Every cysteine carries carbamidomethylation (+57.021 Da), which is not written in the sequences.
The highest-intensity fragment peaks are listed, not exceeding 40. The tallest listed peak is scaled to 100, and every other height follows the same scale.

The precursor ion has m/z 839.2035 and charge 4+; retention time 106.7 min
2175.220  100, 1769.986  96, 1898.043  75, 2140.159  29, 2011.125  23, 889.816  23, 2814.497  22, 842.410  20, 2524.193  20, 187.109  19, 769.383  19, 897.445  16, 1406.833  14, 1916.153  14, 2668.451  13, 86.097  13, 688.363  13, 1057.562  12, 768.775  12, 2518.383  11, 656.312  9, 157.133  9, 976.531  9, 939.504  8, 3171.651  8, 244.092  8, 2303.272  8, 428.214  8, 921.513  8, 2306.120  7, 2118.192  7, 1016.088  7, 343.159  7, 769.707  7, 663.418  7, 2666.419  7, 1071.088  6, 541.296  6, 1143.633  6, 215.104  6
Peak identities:
  663.418 y5
  1769.986 y15
  1898.043 y17
  2011.125 y18
  2140.159 y19
  2666.419 y23
  428.214 b4
  541.296 b5
  688.363 b6
  157.133 a2
  769.383 internal-PDWKEL
  86.097 L/I immonium
Rank 1: ALNELFPDWKELGAPLNTPVVRDDIYVLR, probability 0.90
Mods: none; Formula: C155H241N39O44; Theoretical neutral mass: 3352.7820 Da; Bond coverage: 8 of 28; Residues the ladder does not order: A1-E4, P7-K10, G13-A14, P15-D24, I25-R29

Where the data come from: Sample species: Pseudomonas fluorescens. Sample conditions: material: cells; medium: BHI broth; time: 24 h growth; extract: whole-cell lysate, tryptic digest. Protease: trypsin. The instrument used was TripleTOF 6600.